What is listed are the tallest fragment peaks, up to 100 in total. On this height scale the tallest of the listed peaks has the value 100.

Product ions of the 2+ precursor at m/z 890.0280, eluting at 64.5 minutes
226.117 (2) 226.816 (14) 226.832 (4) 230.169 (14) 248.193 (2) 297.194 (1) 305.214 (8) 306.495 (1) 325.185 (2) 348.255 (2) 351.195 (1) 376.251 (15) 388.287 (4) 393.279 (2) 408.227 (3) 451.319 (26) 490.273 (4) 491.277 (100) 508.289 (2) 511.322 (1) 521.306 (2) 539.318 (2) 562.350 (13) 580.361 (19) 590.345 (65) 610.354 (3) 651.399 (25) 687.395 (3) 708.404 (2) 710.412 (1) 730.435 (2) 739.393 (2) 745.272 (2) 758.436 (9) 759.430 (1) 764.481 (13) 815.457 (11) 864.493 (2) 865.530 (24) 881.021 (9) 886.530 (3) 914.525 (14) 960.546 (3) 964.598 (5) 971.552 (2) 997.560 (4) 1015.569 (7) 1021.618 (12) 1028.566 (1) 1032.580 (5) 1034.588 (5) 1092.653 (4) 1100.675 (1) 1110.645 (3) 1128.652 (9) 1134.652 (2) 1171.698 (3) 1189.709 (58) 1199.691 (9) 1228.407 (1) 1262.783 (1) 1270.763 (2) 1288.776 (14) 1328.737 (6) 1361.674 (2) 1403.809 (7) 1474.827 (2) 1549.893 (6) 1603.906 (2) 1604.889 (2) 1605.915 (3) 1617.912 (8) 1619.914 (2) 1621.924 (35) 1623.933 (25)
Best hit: [+304.2071]-ADVPAGVTLAEK[+304.2071]
Reliability: high, 99%
Elemental formula: C67[13C]14H137N15[15N]4O24
Matched intensity: 74%
Bond coverage: 11 of 11
Observed mass: 1778.041 Da
Specificity: one end was not made by the enzyme
Order not fixed by the main ion series: none
Explained peaks:
451.32 → y1
580.36 → y2
651.40 → y3
764.48 → y4
865.53 → y5
964.60 → y6
1021.62 → y7
1092.65 → y8
1189.71 → y9
1288.78 → y10
1403.81 → y11
376.25 → b1
491.28 → b2
590.35 → b3
687.40 → b4
758.44 → b5
815.46 → b6
914.53 → b7
1015.57 → b8
1128.65 → b9
1199.69 → b10
1328.74 → b11
1171.70 → y9-H2O
1270.76 → y10-H2O
997.56 → b8-H2O
1110.65 → b9-H2O
348.26 → a1
562.35 → a3
730.44 → a5
886.53 → a7
881.02 → precursor-H2O++
226.12 → internal PAG
325.19 → internal VPAG
539.32 → internal PAGVTL
305.21 → cleaved tag

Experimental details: Proteins were cut into peptides with trypsin. Instrument for these spectra: Orbitrap Fusion Lumos.